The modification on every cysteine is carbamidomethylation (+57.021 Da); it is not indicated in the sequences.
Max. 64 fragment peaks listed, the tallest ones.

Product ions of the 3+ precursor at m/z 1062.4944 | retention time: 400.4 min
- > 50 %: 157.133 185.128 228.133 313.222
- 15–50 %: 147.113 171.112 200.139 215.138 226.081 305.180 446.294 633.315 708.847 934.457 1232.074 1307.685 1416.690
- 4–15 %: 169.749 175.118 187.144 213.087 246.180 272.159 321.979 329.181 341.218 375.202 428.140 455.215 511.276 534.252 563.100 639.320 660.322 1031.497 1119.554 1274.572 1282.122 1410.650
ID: GLGIFFDSFDNDGQHNNPYIMAVVNDGTK
Reliability: 90%
Calculated monoisotopic mass: 3184.4560 Da | Error: +1.7 ppm | Backbone bonds with an ion: 9 of 28 | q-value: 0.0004 | From protein: L-type lectin-like domain-containing protein (TRIADDRAFT_24415, B3RU04) | Position in protein: 133-161 | Precursor neutral mass: 3184.461 Da
Matched peaks: 147.113 -> y1, 171.112 -> b2, 200.139 -> a3, 228.133 -> b3, 305.180 -> y3, 313.222 -> a4, 341.218 -> b4, 534.252 -> y5, 633.315 -> y6, 934.457 -> y9, 1307.685 -> y12

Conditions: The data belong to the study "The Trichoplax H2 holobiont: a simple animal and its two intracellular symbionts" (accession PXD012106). The sample comes from Trichoplax sp. H2. Sample conditions: material: whole animals. Enzyme: trypsin. Spectra from Q Exactive, fragmentation method HCD.